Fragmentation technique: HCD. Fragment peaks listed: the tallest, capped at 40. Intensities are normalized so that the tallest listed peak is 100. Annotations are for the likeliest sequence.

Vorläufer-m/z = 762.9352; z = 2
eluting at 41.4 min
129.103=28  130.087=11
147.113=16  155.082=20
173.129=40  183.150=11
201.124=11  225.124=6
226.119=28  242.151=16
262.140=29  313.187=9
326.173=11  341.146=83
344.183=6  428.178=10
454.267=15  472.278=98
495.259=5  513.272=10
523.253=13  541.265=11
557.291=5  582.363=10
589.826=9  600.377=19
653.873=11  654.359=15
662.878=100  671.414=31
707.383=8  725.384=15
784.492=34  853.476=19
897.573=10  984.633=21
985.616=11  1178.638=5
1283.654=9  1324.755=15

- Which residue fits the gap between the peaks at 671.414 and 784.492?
  The observed gap, 113.078, agrees with the residue mass of leucine or isoleucine (L/I), 113.084.

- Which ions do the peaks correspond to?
  y(1) at 147.113 | y(2) at 262.140 | y(4) at 472.278 | y(5) at 600.377 | y(6) at 671.414 | y(7) at 784.492 | y(8) at 897.573 | y(13) at 1324.755 | y(13)++ at 662.878 | b(2) at 201.124 | b(6) at 541.265 | y(1)-H2O at 129.103 | y(1)-NH3 at 130.087 | y(4)-H2O at 454.267 | y(5)-H2O at 582.363 | y(13)-H2O++ at 653.873 | y(13)-NH3++ at 654.359 | b(6)-H2O at 523.253 | a(2) at 173.129 | a(6) at 513.272 | int(PG) at 155.082 | int(PGA) at 226.119 | int(PID) at 326.173 | int(PGAD) at 341.146 | int(PGADS) at 428.178

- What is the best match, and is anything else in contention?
  SLPGADSLLAKPIDK
Conf.: very high

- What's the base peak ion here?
  mz=662.878; ion=y(13)++; description=the last 13 residues (PGADSLLAKPIDK), charge 2+

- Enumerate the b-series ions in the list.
  b2 and b6.

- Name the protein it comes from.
  Transformation/transcription domain-associated protein (TRRAP, Q9Y4A5), residues 2077 to 2091.

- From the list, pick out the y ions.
  y1, y2, y4, y5, y6, y7, y8 and y13.